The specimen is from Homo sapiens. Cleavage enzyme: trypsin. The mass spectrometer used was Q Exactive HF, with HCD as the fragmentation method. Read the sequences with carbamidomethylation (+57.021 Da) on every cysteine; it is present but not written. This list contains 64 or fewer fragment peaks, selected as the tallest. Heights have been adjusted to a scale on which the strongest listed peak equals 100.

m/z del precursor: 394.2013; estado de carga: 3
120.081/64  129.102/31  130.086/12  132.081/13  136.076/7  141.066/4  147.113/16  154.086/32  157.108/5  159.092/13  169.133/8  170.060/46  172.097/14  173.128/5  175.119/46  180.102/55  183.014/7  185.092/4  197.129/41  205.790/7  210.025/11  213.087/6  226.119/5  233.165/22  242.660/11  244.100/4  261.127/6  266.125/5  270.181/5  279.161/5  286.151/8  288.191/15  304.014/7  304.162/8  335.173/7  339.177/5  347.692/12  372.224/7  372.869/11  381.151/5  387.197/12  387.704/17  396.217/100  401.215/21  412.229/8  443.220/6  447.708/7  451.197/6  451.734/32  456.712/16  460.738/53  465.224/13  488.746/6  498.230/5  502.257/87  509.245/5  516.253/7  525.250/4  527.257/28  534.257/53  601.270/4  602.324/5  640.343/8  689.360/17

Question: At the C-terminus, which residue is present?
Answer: Arginine (R).

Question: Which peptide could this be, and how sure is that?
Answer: LM(+15.99)EPHRPER
Probability: 0.99
Other possibilities: nothing close

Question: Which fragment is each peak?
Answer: {"y1": 175.119, "y2": 304.162, "y3": 401.215, "y4++": 279.161, "y5++": 347.692, "y6++": 396.217, "y7++": 460.738, "y8++": 534.257, "b2": 261.127, "y1-H2O": 157.108, "y2-H2O": 286.151, "y5-NH3++": 339.177, "y6-NH3++": 387.704, "y7-H2O++": 451.734, "y8-CH4SO++": 502.257, "y8-H2O++": 525.250, "b2-CH4SO": 197.129, "p-CH4SO+++": 372.869}

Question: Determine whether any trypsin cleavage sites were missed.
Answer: Zero missed sites.